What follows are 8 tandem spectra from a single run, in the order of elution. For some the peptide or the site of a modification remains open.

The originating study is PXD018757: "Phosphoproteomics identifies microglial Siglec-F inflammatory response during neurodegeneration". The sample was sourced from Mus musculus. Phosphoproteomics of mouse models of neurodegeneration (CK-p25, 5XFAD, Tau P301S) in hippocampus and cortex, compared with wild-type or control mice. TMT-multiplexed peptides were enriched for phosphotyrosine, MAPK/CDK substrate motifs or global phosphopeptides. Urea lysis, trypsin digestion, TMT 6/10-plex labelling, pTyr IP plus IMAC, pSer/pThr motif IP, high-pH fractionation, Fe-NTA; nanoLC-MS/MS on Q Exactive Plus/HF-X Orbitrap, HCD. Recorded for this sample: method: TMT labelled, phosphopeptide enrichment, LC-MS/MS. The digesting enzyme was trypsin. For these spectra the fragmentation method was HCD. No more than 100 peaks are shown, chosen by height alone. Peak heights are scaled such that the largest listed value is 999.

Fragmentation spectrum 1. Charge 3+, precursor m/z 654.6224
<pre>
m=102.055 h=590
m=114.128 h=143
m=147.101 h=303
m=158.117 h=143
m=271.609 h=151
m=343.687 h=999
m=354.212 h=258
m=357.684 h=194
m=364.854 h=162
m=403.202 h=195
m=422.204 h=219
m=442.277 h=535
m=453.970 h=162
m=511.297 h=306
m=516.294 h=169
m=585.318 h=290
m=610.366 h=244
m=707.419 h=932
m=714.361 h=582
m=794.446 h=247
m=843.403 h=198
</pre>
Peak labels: 707.419: y4 | 354.212: y4²⁺ | 794.446: y5
Candidates:
- [TMT6plex]-SDLDS[Phospho]S[Phospho]SSSAYPK[TMT6plex] [10%]
- [TMT6plex]-SDLDS[Phospho]SS[Phospho]SSAYPK[TMT6plex] [10%]
- [TMT6plex]-SDLDS[Phospho]SSSS[Phospho]AYPK[TMT6plex] [5%]
- [TMT6plex]-SDLDS[Phospho]SSS[Phospho]SAYPK[TMT6plex] [5%]
The peaks do not settle the modification site.

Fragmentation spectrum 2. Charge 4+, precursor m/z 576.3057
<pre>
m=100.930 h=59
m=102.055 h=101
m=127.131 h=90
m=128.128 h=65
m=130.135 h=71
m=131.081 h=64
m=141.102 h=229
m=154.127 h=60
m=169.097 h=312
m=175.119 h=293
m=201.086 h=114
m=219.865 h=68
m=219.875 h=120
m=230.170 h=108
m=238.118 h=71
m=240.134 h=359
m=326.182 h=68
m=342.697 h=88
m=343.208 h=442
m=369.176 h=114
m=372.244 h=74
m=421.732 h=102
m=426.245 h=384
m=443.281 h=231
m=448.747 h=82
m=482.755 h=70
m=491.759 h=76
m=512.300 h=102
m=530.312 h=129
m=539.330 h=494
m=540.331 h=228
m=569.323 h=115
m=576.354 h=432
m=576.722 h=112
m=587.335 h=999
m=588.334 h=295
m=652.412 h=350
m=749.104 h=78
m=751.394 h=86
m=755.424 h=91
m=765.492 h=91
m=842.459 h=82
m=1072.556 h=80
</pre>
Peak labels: 175.119: y1 | 343.208: y3 | 372.244: b2 | 443.281: b3 | 530.312: b4 | 587.335: b5 | 755.424: b7 | 842.459: b8 | 326.182: y3-NH3 | 426.245: y4-H3PO4 | 539.330: y5-H3PO4 | 652.412: y6-H3PO4 | 765.492: y7-H3PO4 | 512.300: b4-H2O | 569.323: b5-H2O | 141.102: int. PA-CO | 169.097: int. PA | 201.086: int. AE | 240.134: int. APA | 369.176: int. PAAE | 102.055: immonium E | 230.170: cleaved tag | 127.131: reporter ion | 128.128: reporter ion | 130.135: reporter ion | 540.331: y5-H3PO4+i | 588.334: b5+i
Candidates:
- [TMT6plex]-AAASGPASASAPAAEILLT[Phospho]PAR [99%]
Modified residues: a TMT 6/10/11-plex tag on the N-terminus and phosphorylation on T19

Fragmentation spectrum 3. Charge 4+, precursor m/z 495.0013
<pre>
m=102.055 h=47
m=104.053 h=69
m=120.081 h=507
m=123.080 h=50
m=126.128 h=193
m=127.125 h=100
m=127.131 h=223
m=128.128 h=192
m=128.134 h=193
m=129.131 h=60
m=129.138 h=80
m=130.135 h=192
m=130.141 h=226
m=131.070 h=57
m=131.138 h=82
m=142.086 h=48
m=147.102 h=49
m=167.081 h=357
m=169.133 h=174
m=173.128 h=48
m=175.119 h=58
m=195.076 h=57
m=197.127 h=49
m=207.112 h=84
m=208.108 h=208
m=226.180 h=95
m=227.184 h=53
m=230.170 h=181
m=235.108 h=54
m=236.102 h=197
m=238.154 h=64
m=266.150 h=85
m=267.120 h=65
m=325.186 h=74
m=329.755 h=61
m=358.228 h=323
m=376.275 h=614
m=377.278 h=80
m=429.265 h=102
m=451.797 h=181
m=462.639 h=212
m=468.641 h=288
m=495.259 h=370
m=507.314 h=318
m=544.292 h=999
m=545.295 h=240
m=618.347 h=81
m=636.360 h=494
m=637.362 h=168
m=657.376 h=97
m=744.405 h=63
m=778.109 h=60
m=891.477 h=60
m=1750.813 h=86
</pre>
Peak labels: 376.275: y1 | 507.314: y2 | 636.360: y3 | 358.228: b1 | 429.265: b2 | 544.292: b3 | 657.376: b4 | 744.405: b5 | 891.477: b6 | 618.347: y3-H2O | 169.133: int. PV-CO | 197.127: int. PV | 207.112: int. SF-CO | 235.108: int. SF | 102.055: immonium E | 104.053: immonium M | 120.081: immonium F | 230.170: cleaved tag | 126.128: reporter ion | 127.125: reporter ion | 127.131: reporter ion | 128.128: reporter ion | 128.134: reporter ion | 129.131: reporter ion | 129.138: reporter ion | 130.135: reporter ion | 130.141: reporter ion | 131.138: reporter ion | 377.278: y1+i | 545.295: b3+i | 637.362: y3+i
Candidates:
- [TMT6plex]-QADLSFSS[Phospho]PVEMK[TMT6plex] [80%]
- [TMT6plex]-QADLSFS[Phospho]SPVEMK[TMT6plex] [15%]
The peaks do not settle the modification site.

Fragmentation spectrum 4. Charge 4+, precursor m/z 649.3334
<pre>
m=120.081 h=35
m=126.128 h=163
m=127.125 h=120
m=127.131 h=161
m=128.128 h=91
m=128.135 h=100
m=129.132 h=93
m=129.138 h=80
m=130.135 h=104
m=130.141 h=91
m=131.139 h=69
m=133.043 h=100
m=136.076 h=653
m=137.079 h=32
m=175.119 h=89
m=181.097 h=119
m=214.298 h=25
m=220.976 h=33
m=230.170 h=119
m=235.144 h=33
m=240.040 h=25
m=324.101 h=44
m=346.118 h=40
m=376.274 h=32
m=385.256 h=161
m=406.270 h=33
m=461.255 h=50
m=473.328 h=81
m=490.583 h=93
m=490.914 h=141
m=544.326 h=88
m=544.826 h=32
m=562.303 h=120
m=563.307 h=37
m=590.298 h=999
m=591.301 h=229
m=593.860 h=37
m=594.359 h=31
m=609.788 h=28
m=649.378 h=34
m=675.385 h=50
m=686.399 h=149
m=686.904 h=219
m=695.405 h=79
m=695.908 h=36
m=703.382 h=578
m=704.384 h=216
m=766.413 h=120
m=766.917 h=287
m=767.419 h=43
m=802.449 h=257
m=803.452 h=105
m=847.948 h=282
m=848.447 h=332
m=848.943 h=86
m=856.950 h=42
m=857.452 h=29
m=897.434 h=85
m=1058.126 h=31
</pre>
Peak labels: 175.119: y1 | 385.256: y3 | 461.255: b3 | 590.298: b4 | 703.382: b5 | 802.449: b6 | 406.270: y5-H3PO4²⁺ | 544.326: y7-H3PO4²⁺ | 593.860: y8-H3PO4²⁺ | 686.399: y10-H3PO4²⁺ | 766.413: y11-H3PO4²⁺ | 847.948: y12-H3PO4²⁺ | 562.303: a4 | 675.385: a5 | 324.101: int. YC[Carbamidomethyl] | 346.118: int. C[Carbamidomethyl]GQ | 120.081: immonium F | 133.043: immonium C(cam) | 136.076: immonium Y | 230.170: cleaved tag | 126.128: reporter ion | 127.125: reporter ion | 127.131: reporter ion | 128.128: reporter ion | 128.135: reporter ion | 129.132: reporter ion | 129.138: reporter ion | 130.135: reporter ion | 130.141: reporter ion | 131.139: reporter ion | 137.079: immonium Y+i | 544.826: y7-H3PO4²⁺+i | 563.307: a4+i | 591.301: b4+i | 594.359: y8-H3PO4²⁺+i | 686.904: y10-H3PO4²⁺+i | 704.384: b5+i | 803.452: b6+i | 848.447: y12-H3PO4²⁺+i | 848.943: y12-H3PO4²⁺+2i
Candidates:
- [TMT6plex]-SSGEIVYC[Carbamidomethyl]GQVFEK[TMT6plex]S[Phospho]PLR [99%]
Modified residues: a TMT 6/10/11-plex tag on the N-terminus, carbamidomethylation on C8, a TMT 6/10/11-plex tag on K14 and phosphorylation on S15

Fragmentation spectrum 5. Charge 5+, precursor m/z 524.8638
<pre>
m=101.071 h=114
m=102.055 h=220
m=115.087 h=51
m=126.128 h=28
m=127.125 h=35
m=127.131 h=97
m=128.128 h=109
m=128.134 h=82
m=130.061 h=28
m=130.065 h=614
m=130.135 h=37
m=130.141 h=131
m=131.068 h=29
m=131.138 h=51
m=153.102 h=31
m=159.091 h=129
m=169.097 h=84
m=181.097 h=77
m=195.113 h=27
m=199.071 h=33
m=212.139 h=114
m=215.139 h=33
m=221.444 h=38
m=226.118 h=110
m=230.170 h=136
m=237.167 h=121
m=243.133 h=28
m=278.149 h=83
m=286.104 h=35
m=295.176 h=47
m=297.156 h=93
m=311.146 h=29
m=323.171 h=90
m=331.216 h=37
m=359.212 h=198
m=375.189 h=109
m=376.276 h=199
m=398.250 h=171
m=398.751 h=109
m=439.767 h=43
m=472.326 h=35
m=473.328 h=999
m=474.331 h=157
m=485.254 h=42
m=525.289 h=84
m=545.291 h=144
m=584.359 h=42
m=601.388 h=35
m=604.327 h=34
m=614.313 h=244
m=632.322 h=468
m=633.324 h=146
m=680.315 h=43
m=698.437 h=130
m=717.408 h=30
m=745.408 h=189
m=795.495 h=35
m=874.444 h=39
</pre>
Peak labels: 376.276: y1 | 473.328: y2 | 237.167: y2²⁺ | 601.388: y3 | 698.437: y4 | 795.495: y5 | 398.250: y5²⁺ | 359.212: b1 | 545.291: b2 | 632.322: b3 | 745.408: b4 | 874.444: b5 | 584.359: y3-NH3 | 439.767: y6-H3PO4²⁺ | 614.313: b3-H2O | 331.216: a1 | 604.327: a3 | 717.408: a4 | 169.097: int. PA | 195.113: int. PP | 215.139: int. LE-CO | 226.118: int. PQ | 243.133: int. LE | 297.156: int. PAQ | 323.171: int. PPQ | 101.071: immonium Q | 102.055: immonium E | 159.091: immonium W | 230.170: cleaved tag | 126.128: reporter ion | 127.125: reporter ion | 127.131: reporter ion | 128.128: reporter ion | 128.134: reporter ion | 130.135: reporter ion | 130.141: reporter ion | 131.138: reporter ion | 398.751: y5²⁺+i | 474.331: y2+i | 633.324: b3+i
Candidates:
- [TMT6plex]-EWSLESSPAQNWT[Phospho]PPQPK[TMT6plex] [70%]
- [TMT6plex]-EWSLESS[Phospho]PAQNWTPPQPK[TMT6plex] [25%]
- [TMT6plex]-EWSLES[Phospho]SPAQNWTPPQPK[TMT6plex] [5%]
The peaks do not settle the modification site.

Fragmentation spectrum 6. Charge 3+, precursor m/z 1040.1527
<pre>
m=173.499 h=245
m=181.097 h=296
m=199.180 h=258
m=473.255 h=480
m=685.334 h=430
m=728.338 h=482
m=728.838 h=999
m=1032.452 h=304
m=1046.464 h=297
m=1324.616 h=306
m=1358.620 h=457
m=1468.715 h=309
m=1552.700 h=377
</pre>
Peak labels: 1032.452: y10 | 1358.620: y14 | 728.338: y15²⁺ | 473.255: b3 | 685.334: b5 | 1046.464: b8
Candidates:
- [TMT6plex]-GGEPDMETLILT[Phospho]PPPGTAGLDEEGEAGR [80%]
- [TMT6plex]-GGEPDMET[Phospho]LILTPPPGTAGLDEEGEAGR [10%]
The peaks do not settle the modification site.

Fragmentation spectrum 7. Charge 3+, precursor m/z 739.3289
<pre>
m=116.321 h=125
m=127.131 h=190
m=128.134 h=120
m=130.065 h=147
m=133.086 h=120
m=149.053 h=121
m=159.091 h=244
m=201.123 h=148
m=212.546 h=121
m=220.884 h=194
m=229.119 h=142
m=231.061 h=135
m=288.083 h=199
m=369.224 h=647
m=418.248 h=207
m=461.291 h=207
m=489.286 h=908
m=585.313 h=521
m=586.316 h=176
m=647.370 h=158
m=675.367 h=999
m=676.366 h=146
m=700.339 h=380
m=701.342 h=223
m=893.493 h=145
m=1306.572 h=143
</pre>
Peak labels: 369.224: y3 | 418.248: b2 | 489.286: b3 | 675.367: b4 | 585.313: y5-H3PO4 | 700.339: y6-H3PO4 | 461.291: a3 | 647.370: a4 | 201.123: int. LD-CO | 229.119: int. LD | 231.061: int. DD | 288.083: int. DDG | 159.091: immonium W | 127.131: reporter ion | 128.134: reporter ion | 586.316: y5-H3PO4+i | 676.366: b4+i | 701.342: y6-H3PO4+i
Candidates:
- [TMT6plex]-TSAWLDDGDDLDFS[Phospho]PPR [90%]
Modified residues: a TMT 6/10/11-plex tag on the N-terminus and phosphorylation on S14
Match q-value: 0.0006

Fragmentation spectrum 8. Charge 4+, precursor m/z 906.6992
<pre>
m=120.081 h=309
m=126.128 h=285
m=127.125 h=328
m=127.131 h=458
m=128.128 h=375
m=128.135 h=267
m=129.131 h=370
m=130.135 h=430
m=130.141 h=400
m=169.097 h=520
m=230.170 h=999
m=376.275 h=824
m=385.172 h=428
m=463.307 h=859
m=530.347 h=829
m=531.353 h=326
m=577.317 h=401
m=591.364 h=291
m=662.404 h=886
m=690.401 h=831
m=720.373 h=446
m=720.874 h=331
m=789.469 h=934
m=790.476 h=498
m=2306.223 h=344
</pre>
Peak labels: 376.275: y1 | 463.307: y2 | 591.364: y3 | 662.404: y4 | 577.317: b3 | 690.401: b4 | 789.469: b5 | 120.081: immonium F | 230.170: cleaved tag | 126.128: reporter ion | 127.125: reporter ion | 127.131: reporter ion | 128.128: reporter ion | 128.135: reporter ion | 129.131: reporter ion | 130.135: reporter ion | 130.141: reporter ion | 790.476: b5+i
Candidates:
- [TMT6plex]-EAFLVLS[Phospho]DEEDLSC[Carbamidomethyl]GK[TMT6plex]DESEAVAQSK[TMT6plex] [45%]
- [TMT6plex]-EAFLVLSDEEDLSC[Carbamidomethyl]GK[TMT6plex]DES[Phospho]EAVAQSK[TMT6plex] [25%]
- [TMT6plex]-EAFLVLSDEEDLS[Phospho]C[Carbamidomethyl]GK[TMT6plex]DESEAVAQSK[TMT6plex] [20%]
The peaks do not settle the modification site.